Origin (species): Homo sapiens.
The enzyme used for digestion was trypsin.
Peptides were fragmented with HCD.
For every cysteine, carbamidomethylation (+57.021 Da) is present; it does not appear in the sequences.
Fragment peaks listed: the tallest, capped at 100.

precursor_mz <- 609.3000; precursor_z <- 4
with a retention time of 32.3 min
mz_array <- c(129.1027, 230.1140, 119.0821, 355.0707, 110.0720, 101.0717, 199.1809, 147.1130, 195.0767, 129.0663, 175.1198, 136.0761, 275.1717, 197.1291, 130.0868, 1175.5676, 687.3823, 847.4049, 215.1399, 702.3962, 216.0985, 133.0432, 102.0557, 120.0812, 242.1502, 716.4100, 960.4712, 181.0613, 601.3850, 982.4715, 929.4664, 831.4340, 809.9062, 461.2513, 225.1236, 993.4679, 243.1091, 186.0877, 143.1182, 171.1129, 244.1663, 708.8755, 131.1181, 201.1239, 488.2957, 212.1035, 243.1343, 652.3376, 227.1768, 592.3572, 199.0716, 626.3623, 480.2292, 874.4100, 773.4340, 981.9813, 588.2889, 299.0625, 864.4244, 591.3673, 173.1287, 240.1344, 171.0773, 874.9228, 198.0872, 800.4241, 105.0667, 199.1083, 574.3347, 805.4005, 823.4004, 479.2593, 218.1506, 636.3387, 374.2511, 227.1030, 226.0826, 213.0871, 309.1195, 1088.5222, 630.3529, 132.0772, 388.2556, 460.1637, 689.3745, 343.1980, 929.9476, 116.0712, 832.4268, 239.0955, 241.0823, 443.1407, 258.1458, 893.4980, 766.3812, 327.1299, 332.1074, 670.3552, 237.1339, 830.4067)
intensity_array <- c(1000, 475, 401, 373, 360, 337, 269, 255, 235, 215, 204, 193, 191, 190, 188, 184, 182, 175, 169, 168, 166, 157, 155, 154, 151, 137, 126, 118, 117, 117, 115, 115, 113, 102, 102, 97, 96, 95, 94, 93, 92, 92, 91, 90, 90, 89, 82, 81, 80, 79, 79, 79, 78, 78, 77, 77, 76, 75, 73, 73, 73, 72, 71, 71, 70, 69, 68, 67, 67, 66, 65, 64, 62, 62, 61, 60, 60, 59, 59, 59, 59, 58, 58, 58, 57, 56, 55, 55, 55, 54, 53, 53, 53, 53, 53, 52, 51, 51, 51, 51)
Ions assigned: y1+ (147.1130), y2+ (218.1506), y3+ (374.2511), y4+ (488.2957), y5+ (601.3850), y6+ (716.4100), y7+ (831.4340), y8+ (960.4712), y9+ (1088.5222), y10+ (1175.5676), y10++ (588.2889), y11++ (652.3376), y12++ (708.8755), y13++ (766.3812), y14++ (809.9062), y17++ (981.9813), b2+ (230.1140), b3+ (343.1980), y1-H2O+ (129.1027), y1-NH3+ (130.0868), y2-NH3+ (201.1239), y16-NH3++ (929.9476), b2-H2O+ (212.1035), b2-NH3+ (213.0871), internal-ESD (332.1074), Imm-Q (101.0717), Imm-E (102.0557)
Proposed sequence: TQIQSQESDLKSQEDDLNRAK via the M+1 peak
Conf.: low
Close rivals: TQIQSQ(+0.98)ESDLKSQEDDLNRAK (very low); TQIQ(+0.98)SQESDLKSQEDDLNRAK (very low)
Source protein: Epidermal growth factor receptor substrate 15-like 1 (EPS15L1, Q9UBC2)
Protein positions: 482-502
Protein's organism: Homo sapiens